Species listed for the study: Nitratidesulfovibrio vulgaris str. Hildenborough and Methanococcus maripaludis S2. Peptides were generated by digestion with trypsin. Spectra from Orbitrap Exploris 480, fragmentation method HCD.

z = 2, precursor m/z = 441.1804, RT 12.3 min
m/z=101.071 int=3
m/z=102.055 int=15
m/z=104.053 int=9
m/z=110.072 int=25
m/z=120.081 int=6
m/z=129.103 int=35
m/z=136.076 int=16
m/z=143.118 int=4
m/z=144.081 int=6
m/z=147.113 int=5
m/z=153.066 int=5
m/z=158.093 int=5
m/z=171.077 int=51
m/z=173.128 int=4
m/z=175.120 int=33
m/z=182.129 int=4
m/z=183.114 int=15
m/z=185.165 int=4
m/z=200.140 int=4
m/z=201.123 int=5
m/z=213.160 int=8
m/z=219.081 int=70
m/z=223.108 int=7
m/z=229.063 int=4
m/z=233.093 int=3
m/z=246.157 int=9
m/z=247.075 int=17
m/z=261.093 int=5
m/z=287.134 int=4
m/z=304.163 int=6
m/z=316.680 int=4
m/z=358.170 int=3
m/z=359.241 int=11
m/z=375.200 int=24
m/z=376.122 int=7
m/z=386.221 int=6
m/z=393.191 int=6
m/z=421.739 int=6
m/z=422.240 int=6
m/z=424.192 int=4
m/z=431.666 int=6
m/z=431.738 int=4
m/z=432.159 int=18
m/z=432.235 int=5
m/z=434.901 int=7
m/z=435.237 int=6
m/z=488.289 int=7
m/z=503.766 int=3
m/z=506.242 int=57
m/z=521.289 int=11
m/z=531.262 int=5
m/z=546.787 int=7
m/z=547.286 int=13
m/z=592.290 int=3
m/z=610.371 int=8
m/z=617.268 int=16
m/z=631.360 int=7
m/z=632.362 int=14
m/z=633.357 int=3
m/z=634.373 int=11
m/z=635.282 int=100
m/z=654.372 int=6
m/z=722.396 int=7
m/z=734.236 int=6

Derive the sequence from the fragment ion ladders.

The 2+ precursor ion, m/z 441.1804, has neutral mass 880.346 Da.

Series: y; read from: C-terminus; start: water plus a proton (19.018):
y1 175.120: +156.102 = R
y2 304.163: +129.043 = E
y3 375.200: +71.037 = A
y4 506.242: +131.042 = M
y5 635.282: +129.040 = E
Whole peptide (MH+) minus the last y ion: 246.07 = a gap that could be D + M

b series, read from the N-terminus, beginning at a proton (1.007):
b2 247.075: +246.068 = a gap that could be D + M
b3 376.122: +129.047 = E

Result: (246.068 Da)EMAER, incomplete where a mass is shown.

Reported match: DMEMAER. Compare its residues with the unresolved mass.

The gap of 246.068 is DM, calculated 246.067.
The whole peptide comes to 880.342 Da, against 880.346 measured.

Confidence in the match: high, 99%
Peak identities:
102.055  immonium E
104.053  immonium M
158.093  y1-NH3
175.120  y1
219.081  a2
229.063  b2-H2O
247.075  b2
261.093  ME internal
287.134  y2-NH3
304.163  y2
358.170  y3-NH3
375.200  y3
376.122  b3
506.242  y4
617.268  y5-H2O
635.282  y5